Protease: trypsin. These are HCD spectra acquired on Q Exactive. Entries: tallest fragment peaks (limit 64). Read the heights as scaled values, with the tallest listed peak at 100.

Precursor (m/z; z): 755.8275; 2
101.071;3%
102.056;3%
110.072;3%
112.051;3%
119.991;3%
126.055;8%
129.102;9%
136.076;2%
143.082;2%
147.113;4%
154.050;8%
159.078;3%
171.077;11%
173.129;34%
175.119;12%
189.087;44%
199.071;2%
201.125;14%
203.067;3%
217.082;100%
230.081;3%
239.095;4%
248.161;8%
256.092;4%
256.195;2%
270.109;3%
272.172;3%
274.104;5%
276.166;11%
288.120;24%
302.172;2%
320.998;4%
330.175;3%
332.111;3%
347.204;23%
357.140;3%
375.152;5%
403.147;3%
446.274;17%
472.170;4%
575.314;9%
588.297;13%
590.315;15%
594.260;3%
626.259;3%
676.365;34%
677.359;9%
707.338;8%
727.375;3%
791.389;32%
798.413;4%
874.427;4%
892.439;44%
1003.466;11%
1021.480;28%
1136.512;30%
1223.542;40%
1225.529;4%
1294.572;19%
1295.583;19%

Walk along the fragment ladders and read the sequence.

A precursor at m/z 755.8275 with charge 2+ means a neutral mass of 1509.640 Da.

y ions: C-terminus first, starting mass water plus a proton (19.018):
y1 175.119: +156.101 = R
y2 276.166: +101.047 = T
y3 347.204: +71.038 = A
y4 446.274: +99.070 = V
y5 575.314: +129.040 = E
y6 676.365: +101.051 = T
y7 791.389: +115.024 = D
y8 892.439: +101.050 = T
y9 1021.480: +129.041 = E
y10 1136.512: +115.032 = D
y11 1223.542: +87.030 = S
y12 1294.572: +71.030 = A
MH+ minus the last y ion: 216.08 = a mass that would fit C + L/I, or D + T, or E + S

Reading the b ions from the N-terminus, with a proton (1.007) as the start:
b2 217.082: +216.075 = a mass that would fit C + L/I, or D + T, or E + S
b3 288.120: +71.038 = A
b4 375.152: +87.032 = S

Putting the steps together: <gap 216.075>ASDETDTEVATR. This is not a full sequence.

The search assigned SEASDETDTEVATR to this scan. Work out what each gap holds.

216.075: SE, 216.075 by calculation
Whole peptide: calculated 1509.643 Da, measured 1509.640.

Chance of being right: 99%
Annotation: 217.082: b2 | 892.439: y8 | 189.087: a2 | 1223.542: y11 | 676.365: y6 | 791.389: y7 | 1136.512: y10 | 1021.480: y9 | 288.120: b3 | 347.204: y3 | 1295.583: y12 isotope | 1294.572: y12 | 446.274: y4 | 175.119: y1 | 1003.466: y9-H2O | 276.166: y2 | 575.314: y5 | 375.152: b4 | 274.104: internal ASD | 256.092: internal ASD-H2O | 472.170: b5-H2O | 874.427: y8-H2O | 357.140: b4-H2O | 102.056: imm E | 332.111: internal SDE | 203.067: internal SD | 403.147: internal EASD | 159.078: internal AS | 270.109: b3-H2O | 330.175: y3-NH3 | 199.071: b2-H2O